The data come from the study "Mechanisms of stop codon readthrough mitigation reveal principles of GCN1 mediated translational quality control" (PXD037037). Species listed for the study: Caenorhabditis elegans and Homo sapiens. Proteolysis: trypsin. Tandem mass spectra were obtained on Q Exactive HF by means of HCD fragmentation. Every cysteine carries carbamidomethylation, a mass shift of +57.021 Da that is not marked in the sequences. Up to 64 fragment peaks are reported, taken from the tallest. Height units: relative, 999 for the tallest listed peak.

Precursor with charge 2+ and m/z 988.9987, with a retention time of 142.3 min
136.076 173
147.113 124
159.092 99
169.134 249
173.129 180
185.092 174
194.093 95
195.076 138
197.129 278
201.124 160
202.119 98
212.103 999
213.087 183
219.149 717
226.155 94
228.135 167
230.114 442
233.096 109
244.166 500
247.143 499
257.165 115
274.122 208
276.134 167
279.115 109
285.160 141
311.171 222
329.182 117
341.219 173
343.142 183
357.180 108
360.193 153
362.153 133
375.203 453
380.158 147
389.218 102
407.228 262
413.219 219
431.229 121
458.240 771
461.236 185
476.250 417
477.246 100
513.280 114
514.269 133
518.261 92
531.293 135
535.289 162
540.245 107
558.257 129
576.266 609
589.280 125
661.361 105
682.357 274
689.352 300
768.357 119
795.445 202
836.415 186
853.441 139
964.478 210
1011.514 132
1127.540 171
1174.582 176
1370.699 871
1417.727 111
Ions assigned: 147.11 -> y1 | 244.17 -> y2 | 407.23 -> y3 | 535.29 -> y4 | 682.36 -> y5 | 795.45 -> y6 | 1011.51 -> y8 | 1174.58 -> y9 | 1370.70 -> y11 | 247.14 -> b2 | 375.20 -> b3 | 476.25 -> b4 | 226.16 -> y2-H2O | 389.22 -> y3-H2O | 518.26 -> y4-NH3 | 458.24 -> b4-H2O | 589.28 -> b5-H2O | 219.15 -> a2 | 169.13 -> int. PV-CO | 197.13 -> int. PV | 202.12 -> int. QT-CO | 212.10 -> int. QT-H2O | 228.14 -> int. VQ | 230.11 -> int. QT | 233.10 -> int. TM | 276.13 -> int. FQ | 311.17 -> int. VQT-H2O | 329.18 -> int. VQT | 360.19 -> int. PVY | 461.24 -> int. PVYT | 576.27 -> int. PVYTD | 689.35 -> int. PVYTDI | 136.08 -> imm(Y)
Sequence: FVQTMPVYTDIFQYPK
Reliability: confident
PTMs: none | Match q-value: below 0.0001 | Protein: Amine oxidase (C34H4.1, O45144) | Protein positions: 316-331